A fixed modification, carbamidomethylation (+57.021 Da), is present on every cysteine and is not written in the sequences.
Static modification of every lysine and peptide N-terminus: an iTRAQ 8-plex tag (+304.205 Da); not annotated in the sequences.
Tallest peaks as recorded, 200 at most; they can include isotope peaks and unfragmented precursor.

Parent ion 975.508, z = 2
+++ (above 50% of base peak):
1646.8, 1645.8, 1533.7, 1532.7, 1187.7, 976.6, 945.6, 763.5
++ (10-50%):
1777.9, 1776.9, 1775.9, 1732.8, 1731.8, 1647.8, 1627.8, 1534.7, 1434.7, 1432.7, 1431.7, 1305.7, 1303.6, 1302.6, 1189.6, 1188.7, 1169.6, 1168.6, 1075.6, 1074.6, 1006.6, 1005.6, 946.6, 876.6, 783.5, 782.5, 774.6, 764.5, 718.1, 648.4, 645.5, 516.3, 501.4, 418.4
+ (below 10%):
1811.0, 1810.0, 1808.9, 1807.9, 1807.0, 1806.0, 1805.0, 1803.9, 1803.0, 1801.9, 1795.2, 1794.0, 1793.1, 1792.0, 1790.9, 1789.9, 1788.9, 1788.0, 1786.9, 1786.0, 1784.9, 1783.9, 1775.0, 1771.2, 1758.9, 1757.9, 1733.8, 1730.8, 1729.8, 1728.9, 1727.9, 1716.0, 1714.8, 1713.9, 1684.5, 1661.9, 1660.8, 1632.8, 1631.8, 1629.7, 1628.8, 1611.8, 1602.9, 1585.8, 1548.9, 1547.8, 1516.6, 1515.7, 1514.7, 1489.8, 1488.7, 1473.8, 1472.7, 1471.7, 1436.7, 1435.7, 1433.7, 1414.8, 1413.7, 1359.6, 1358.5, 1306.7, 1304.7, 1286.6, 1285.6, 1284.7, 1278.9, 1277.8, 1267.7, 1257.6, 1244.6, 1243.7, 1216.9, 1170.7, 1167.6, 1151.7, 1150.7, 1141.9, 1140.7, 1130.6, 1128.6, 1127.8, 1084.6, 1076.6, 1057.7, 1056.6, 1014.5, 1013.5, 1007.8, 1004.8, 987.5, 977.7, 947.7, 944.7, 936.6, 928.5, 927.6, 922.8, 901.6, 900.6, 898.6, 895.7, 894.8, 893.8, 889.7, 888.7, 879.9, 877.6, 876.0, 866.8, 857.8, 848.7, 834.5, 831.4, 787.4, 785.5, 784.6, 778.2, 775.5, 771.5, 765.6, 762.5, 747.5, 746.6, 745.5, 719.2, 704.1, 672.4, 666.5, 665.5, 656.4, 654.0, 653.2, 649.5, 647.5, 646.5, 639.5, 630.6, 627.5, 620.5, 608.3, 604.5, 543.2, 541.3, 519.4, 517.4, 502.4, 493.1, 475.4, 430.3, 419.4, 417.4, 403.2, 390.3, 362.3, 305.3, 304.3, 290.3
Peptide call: LTEDLEYHELLDR (confidence 99%)
Mods: only the fixed ones
Chemical formula: C79[13C]7H136N21[15N]O29
Intensity explained: 57%
Fragment annotation: 1532.7 y12 | 763.5 b4 | 1187.7 y9 | 1533.7 y12 iso1 | 945.6 y7 | 1188.7 y9 iso1 | 418.4 b1 | 1775.9 b12 | 1005.6 b6 | 1776.9 b12 iso1 | 1302.6 y10 | 782.5 y6 | 1168.6 b7 | 1074.6 y8 | 946.6 y7 iso1 | 516.3 y4 | 1431.7 y11 | 764.5 b4 iso1 | 1303.6 y10 iso1 | 1006.6 b6 iso1 | 718.1 b9^2 | 648.4 b3 | 1434.7 b9 | 1432.7 y11 iso1 | 645.5 y5 | 876.6 b5 | 1075.6 y8 iso1 | 501.4 b2-H2O | 774.6 b10^2 | 783.5 y6 iso1 | 1305.7 b8 | 1435.7 b9 iso1 | 390.3 a1 | 1306.7 b8 iso1 | 519.4 b2 | 1285.6 y10-NH3 | 1547.8 b10 | 419.4 b1 iso1 | 877.6 b5 iso1 | 745.5 b4-H2O | 1413.7 y11-H2O | 1056.6 y8-H2O | 1140.7 a7 | 649.5 b3 iso1 | 517.4 y4 iso1 | 403.2 y3 | 1057.7 y8-H2O iso1 | 1548.9 b10 iso1 | 646.5 y5 iso1 | 987.5 b6-H2O | 848.7 a5 | 1757.9 b12-H2O | 1277.8 a8 | 1284.7 y10-H2O | 620.5 a3 | 502.4 b2-H2O iso1 | 290.3 y2 | 1758.9 b12-H2O iso1 | 1150.7 b7-H2O | 1286.6 y10-NH3 iso1 | 1151.7 b7-H2O iso1 | 746.6 b4-H2O iso1

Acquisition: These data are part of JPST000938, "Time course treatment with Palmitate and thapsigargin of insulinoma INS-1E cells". Species sampled: Rattus rattus. Sample conditions: material: INS-1E insulinoma cells; strain: INS-1E. Enzyme: trypsin. The instrument was LTQ Orbitrap Velos, and the fragmentation method was CID. Low-resolution MS/MS; allow 0.5 m/z on fragment masses.